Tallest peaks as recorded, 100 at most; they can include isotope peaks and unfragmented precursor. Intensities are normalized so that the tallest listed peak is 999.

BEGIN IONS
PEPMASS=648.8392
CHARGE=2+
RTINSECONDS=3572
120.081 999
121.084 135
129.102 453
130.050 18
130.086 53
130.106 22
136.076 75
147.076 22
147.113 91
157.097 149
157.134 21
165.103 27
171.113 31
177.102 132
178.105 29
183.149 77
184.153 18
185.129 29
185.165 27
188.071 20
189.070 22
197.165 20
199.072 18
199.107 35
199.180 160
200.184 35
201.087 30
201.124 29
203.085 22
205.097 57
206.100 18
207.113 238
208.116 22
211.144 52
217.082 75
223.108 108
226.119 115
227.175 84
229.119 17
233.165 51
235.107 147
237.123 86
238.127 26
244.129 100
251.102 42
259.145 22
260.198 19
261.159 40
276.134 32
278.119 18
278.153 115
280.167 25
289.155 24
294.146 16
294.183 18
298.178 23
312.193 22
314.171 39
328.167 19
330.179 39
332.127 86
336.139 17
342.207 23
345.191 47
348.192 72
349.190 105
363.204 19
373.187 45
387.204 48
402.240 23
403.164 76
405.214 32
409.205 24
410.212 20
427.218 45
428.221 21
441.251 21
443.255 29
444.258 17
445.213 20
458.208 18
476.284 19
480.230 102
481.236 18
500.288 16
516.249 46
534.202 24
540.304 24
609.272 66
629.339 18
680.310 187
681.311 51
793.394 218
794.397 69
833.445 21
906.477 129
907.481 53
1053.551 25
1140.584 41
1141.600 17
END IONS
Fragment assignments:
- 120.08: F immonium
- 129.10: a2
- 207.11: int. SF-CO
- 793.39: y7
- 680.31: y6
- 199.18: int. LL-CO
- 157.10: b2
- 235.11: int. SF
- 121.08: F immonium iso1
- 906.48: y8
- 278.15: y2
- 226.12: b3-H2O
- 349.19: y3
- 480.23: y4
- 244.13: b3
- 147.11: y1
- 332.13: int. AEM
- 227.18: int. LL
- 403.16: int. AEMA
- 348.19: int. SFL
- 794.40: y7 iso1
- 609.27: y5
- 130.09: y1-NH3
- 907.48: y8 iso1
- 233.17: int. FL-CO
- 681.31: y6 iso1
- 373.19: b4-H2O
- 1140.58: y10
- 261.16: int. FL
- 314.17: int. LAE
- 330.18: int. SFL-H2O
- 200.18: int. LL-CO iso1
- 201.09: int. AE
- 185.13: int. LA
- 1053.55: y9
- 208.12: int. SF-CO iso1
- 130.11: a2 iso1
- 203.09: int. MA
- 157.13: int. LA-CO
- 445.21: int. LAEM
- 481.24: y4 iso1
Proposed sequence: GVSFLLAEMAMK
Estimated confidence: 99%
Molecular formula: C58H97N13O16S2; Theoretical neutral mass: 1295.6618 Da; Precursor mass error: +1.6 ppm; Taxon: Mus musculus

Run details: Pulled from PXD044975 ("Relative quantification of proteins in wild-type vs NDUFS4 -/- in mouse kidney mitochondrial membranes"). The biological source of the sample is Mus musculus. Sample details: material: kidney mitochondrial membranes; genotype: Ndufs4 knockout (-/-); health: Leigh syndrome model; time: age 4-5 weeks. Digestion enzyme: trypsin. The instrument in this experiment was Q Exactive HF; ions were fragmented by HCD.